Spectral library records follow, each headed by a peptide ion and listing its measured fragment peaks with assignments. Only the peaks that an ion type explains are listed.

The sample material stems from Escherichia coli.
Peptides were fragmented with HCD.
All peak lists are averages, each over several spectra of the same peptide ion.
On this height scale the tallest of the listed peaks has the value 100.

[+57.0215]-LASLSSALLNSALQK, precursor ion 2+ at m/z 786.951
129.104 <4> y1-18
130.088 <2> y1-17
143.119 <100> a1
147.114 <4> y1
173.130 <3> int SL-28
201.125 <3> int SL
214.157 <67> a2
242.152 <43> b2
257.163 <3> y2-18
272.164 <2> int ASL
273.121 <2> int NSA
275.173 <5> y2
288.158 <3> int SLS
311.174 <33> b3-18
359.195 <2> int ASLS
386.207 <3> int LNSA
388.258 <7> y3
424.259 <15> b4-18
442.270 <3> b4
459.296 <6> y4
511.291 <4> b5-18
546.329 <9> y5
598.325 <3> b6-18
660.374 <15> y6
669.362 <9> b7-18
687.372 <2> b7
773.458 <15> y7
800.460 <3> b8
886.543 <11> y8
957.579 <9> y9
1044.613 <13> y10
1114.629 <2> b11
1131.644 <23> y11
1244.730 <6> y12
1313.759 <2> y13-18
1314.749 <2> y13-18+i
1331.765 <20> y13
1402.796 <4> y14
ID confidence: confident